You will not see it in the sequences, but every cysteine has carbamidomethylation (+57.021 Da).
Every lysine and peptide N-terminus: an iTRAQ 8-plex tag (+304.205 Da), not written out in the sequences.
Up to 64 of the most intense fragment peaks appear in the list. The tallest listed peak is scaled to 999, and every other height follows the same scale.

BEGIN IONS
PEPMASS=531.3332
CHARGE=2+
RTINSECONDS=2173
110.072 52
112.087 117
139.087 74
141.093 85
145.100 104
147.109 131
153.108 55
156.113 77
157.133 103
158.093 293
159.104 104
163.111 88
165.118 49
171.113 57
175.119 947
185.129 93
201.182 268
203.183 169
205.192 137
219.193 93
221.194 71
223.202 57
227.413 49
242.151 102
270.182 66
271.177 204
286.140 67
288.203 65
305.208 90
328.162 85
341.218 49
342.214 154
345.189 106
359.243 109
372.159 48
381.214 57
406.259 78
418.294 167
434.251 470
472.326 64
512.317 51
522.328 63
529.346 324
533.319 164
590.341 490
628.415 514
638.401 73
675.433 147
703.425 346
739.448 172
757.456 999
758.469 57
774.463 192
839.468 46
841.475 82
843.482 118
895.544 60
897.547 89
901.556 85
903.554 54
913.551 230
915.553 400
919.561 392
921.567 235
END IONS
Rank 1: EVGLALR
Probability correct: 99%
Mods: only the fixed ones
Elemental formula: C40[13C]7H84N13[15N]O13
Precursor error: -2.7 ppm
Share of listed intensity explained: 49%
Cleavages seen: 6 of 6
Neutral mass: 1060.652 Da
Order not fixed by the main ion series: none
Annotated peaks: 112.087: R-NH3 immonium; 157.133: LA-CO internal; 158.093: y1-NH3; 171.113: GL internal; 175.119: y1; 185.129: LA internal; 242.151: GLA internal; 270.182: VGL internal; 271.177: y2-NH3; 288.203: y2; 341.218: VGLA internal; 342.214: y3-NH3; 359.243: y3; 406.259: a1; 434.251: b1; 472.326: y4; 512.317: y5-NH3; 522.328: precursor-H2O^2; 529.346: y5; 533.319: b2; 590.341: b3; 628.415: y6; 675.433: a4; 703.425: b4; 774.463: b5

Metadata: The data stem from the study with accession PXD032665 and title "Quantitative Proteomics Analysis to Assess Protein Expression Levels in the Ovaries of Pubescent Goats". The analysed material came from Capra hircus. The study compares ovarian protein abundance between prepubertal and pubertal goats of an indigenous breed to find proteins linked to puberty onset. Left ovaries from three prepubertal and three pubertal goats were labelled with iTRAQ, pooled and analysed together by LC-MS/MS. Proteolytic enzyme: trypsin. Instrument for these spectra: Q Exactive HF.